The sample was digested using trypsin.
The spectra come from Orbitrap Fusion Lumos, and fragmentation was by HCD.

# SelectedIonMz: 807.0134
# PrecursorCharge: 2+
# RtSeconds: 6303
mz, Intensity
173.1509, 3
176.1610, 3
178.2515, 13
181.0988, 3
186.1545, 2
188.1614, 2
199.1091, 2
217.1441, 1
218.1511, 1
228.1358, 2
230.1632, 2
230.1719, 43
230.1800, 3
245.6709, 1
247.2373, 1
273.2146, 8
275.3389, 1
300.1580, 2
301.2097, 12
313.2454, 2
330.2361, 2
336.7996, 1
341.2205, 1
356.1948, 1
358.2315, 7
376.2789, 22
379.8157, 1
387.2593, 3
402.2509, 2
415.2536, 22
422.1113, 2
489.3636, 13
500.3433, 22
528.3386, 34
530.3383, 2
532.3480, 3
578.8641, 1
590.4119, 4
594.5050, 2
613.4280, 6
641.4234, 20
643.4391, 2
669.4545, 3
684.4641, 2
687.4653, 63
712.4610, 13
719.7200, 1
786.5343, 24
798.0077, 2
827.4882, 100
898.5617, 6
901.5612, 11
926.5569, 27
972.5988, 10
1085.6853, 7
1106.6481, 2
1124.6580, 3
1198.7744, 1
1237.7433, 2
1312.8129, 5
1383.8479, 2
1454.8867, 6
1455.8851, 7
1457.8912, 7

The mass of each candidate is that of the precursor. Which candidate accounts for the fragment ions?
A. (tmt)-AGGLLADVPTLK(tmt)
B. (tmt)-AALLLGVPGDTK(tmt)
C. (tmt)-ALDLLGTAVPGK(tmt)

Answer: A

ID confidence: 99%
Fragment assignments: [(827.4882, "b7"), (687.4653, "y4"), (230.1719, "tag ion"), (528.3386, "b4"), (926.5569, "b8"), (786.5343, "y5"), (376.2789, "y1"), (415.2536, "b3"), (500.3433, "a4"), (641.4234, "b5"), (712.4610, "b6"), (489.3636, "y2"), (301.2097, "b1"), (901.5612, "y6"), (972.5988, "y7"), (273.2146, "a1"), (358.2315, "b2"), (1085.6853, "y8"), (613.4280, "a5"), (898.5617, "a8"), (1312.8129, "y11"), (590.4119, "y3"), (1124.6580, "b10"), (181.0988, "PT-H2O internal"), (387.2593, "a3"), (669.4545, "y4-H2O"), (1106.6481, "b10-H2O"), (199.1091, "PT internal"), (300.1580, "LAD internal"), (798.0077, "parent-H2O 2+"), (684.4641, "a6"), (1237.7433, "b11"), (330.2361, "a2"), (228.1358, "GGL internal"), (341.2205, "GGLL internal"), (1198.7744, "y9")]